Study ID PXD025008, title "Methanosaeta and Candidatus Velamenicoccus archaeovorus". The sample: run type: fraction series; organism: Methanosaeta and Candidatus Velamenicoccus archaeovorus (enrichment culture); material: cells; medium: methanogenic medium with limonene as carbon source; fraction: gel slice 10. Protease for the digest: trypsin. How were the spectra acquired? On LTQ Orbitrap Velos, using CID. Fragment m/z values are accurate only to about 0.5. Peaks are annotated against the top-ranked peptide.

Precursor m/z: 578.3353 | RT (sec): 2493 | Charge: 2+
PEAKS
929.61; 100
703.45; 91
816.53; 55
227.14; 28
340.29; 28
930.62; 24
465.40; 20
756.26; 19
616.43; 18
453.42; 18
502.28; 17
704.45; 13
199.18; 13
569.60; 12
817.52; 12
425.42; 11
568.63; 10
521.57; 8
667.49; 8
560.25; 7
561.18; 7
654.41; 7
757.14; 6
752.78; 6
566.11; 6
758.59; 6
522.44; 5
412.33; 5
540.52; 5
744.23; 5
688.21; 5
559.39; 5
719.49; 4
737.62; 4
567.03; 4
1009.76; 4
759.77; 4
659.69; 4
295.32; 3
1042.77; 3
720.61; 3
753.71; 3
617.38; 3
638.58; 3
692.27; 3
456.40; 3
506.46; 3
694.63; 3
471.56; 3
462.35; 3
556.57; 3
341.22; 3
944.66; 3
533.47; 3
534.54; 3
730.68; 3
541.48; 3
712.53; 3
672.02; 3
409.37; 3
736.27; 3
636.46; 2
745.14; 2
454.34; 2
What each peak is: 502.28 is y4; 616.43 is y5 +N; 703.45 is y6 +S; 816.53 is y7 +I; 929.61 is y8 +L; 465.40 is y8^2; 1042.77 is y9 +L; 227.14 is b2 +IL; 340.29 is b3 +L; 453.42 is b4 +I; 540.52 is b5 +S; 654.41 is b6 +N; 1009.76 is b9 +PEE; 636.46 is b6-18; 199.18 is a2; 425.42 is a4; 569.60 is precursor-18^2; 454.34 is b4 13C; 617.38 is y5 13C; 704.45 is y6 13C; 817.52 is y7 13C; 930.62 is y8 13C
Best match: ILLISNPEEK (confident)
Share of listed intensity explained: 72%; Bond coverage: 7 of 9; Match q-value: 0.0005; Residues whose order the peaks leave open: P7-E9